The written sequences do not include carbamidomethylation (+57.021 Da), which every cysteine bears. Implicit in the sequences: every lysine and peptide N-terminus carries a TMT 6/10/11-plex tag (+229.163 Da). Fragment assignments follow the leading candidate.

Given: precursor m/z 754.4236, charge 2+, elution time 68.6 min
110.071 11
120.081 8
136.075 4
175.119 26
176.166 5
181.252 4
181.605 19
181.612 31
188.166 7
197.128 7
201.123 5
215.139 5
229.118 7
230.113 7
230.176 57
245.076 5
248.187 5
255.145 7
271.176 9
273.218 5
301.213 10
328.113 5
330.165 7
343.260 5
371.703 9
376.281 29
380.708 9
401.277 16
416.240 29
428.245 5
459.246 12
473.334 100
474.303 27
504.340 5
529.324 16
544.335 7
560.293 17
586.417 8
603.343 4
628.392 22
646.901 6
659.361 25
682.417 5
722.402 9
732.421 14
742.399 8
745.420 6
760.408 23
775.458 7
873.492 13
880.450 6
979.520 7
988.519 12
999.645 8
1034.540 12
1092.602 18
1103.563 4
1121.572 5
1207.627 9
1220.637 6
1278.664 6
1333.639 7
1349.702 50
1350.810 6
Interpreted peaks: 175.119 y1 +R, 474.303 y4 +SVL, 880.450 y8, 979.520 y9 +V, 1092.602 y10 +L, 1207.627 y11 +D, 301.213 b1 +A, 416.240 b2 +D, 529.324 b3 +L, 628.392 b4 +V, 775.458 b5 +F, 1034.540 b8 +GSN[Deamidated], 1121.572 b9 +S, 1220.637 b10 +V, 271.176 y2-NH3, 330.165 y6-NH3++, 1103.563 b9-H2O, 745.420 parent-H2O++, 120.081 imm(F)
Rank 1: ADLVFGSN[Deamidated]SVLR (98%)
Matched intensity: 27%
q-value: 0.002
Organism: Escherichia coli
Observed mass: 1506.833 Da
Order not fixed by the main ion series: G6-N8

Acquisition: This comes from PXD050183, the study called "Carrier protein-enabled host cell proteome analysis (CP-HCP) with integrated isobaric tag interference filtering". The sample was prepared from Escherichia coli. Conditions of this sample: strain: DH5-alpha; material: cell lysate digest; medium: LB broth. Digested with trypsin. The peptide ions were fragmented by HCD; the mass spectrometer was Orbitrap Fusion.